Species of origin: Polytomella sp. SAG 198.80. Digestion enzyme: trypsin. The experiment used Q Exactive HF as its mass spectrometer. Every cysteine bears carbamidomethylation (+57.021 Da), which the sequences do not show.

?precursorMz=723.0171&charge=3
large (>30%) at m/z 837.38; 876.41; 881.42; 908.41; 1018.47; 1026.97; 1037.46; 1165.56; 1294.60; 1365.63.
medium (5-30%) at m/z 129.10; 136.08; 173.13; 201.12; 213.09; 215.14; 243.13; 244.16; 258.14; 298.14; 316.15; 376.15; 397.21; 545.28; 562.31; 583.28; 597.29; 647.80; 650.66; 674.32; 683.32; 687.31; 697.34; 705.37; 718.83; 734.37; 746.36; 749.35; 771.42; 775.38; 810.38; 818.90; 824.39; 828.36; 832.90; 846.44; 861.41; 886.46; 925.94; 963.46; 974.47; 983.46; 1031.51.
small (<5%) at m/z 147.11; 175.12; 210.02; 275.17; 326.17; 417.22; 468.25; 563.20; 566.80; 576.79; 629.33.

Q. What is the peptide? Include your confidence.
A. ELYPDLAAEKEAYEQNQR, probability 99%

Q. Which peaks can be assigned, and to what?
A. 175.12 is y1 +R; 417.22 is y3 +NQ; 545.28 is y4 +Q; 674.32 is y5 +E; 837.38 is y6 +Y; 908.41 is y7 +A; 1037.46 is y8 +E; 1165.56 is y9 +K; 583.28 is y9^2; 1294.60 is y10 +E; 647.80 is y10^2; 1365.63 is y11 +A; 683.32 is y11^2; 718.83 is y12^2 +A; 775.38 is y13^2 +L; 832.90 is y14^2 +D; 881.42 is y15^2 +P; 243.13 is b2 +EL; 215.14 is a2; 213.09 is int(PD); 258.14 is int(EK); 326.17 is int(PDL); 376.15 is int(YPD); 397.21 is int(PDLA); 468.25 is int(PDLAA); 597.29 is int(PDLAAE); 136.08 is Imm-Y

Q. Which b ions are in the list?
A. b2.

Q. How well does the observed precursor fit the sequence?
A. theoretical_mz=723.0149; error=+3.0 ppm.

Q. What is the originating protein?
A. NFACT RNA-binding domain-containing protein (PPAR00522_LOCUS8849, A0A7S0UUN2, Polytomella parva), residues 142 to 159.